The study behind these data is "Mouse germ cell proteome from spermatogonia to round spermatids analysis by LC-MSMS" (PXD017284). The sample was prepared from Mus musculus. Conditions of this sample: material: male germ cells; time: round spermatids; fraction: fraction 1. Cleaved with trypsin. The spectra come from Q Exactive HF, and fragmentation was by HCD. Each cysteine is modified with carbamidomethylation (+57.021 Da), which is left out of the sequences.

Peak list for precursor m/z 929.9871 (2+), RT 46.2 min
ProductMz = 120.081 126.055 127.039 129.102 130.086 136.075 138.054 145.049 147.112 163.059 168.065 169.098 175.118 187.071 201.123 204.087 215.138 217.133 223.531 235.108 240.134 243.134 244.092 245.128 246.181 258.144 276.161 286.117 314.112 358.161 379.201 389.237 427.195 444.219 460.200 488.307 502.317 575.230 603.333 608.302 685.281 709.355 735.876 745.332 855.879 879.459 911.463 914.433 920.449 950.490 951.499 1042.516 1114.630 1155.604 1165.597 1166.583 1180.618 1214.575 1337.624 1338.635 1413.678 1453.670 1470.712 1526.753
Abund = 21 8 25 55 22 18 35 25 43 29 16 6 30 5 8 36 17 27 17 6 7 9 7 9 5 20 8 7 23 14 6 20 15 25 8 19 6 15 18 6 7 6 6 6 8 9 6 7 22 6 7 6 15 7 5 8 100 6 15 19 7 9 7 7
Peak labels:
- y1, 147.112
- y3, 389.237
- y4, 502.317
- y10, 1114.630
- b4, 460.200
- b5, 575.230
- b7, 745.332
- b14, 1470.712
- b14²⁺, 735.876
- y1-H2O, 129.102
- y1-NH3, 130.086
- y2-H2O, 258.144
Leading candidate: KSEDDGIGKENLAILEK (fairly confident, 90%)
Elemental formula: C79H135N21O30
Calculated monoisotopic mass: 1857.9684 Da
Precursor error: -4.7 ppm
Explained intensity: 22%
Cleavages seen: 6 of 16
Protein match: Ubiquitin-conjugating enzyme E2 Q1 (Ube2q1, Q7TSS2)
Order not fixed by the main ion series: K1-D4, G6-I7, G8-A13, L15-E16